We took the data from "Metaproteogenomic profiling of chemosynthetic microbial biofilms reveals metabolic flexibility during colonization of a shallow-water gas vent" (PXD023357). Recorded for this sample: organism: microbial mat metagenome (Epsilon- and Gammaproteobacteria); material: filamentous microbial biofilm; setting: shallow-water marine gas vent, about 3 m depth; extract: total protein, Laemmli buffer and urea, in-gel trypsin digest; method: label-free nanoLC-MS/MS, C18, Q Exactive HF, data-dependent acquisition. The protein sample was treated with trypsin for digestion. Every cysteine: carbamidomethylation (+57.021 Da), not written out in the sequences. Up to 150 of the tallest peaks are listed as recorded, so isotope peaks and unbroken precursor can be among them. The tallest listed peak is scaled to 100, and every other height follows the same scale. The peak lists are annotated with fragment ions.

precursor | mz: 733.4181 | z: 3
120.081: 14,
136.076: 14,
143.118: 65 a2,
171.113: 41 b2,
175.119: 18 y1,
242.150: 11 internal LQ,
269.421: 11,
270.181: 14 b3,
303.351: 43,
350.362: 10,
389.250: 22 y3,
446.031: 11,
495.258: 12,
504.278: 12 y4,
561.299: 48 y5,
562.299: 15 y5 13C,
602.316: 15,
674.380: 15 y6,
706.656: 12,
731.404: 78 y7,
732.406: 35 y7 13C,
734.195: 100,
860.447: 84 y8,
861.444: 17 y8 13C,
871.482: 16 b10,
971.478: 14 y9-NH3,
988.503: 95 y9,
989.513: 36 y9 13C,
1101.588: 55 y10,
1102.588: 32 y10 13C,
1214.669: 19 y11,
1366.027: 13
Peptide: GIVASTAALSILLQEGIGDTIR
Confidence in the match: firm
Modifications: none
Mass error: +0.3 ppm
Explained intensity: 75%
Bonds covered: 13 of 21
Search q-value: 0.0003
Neutral mass: 2197.232 Da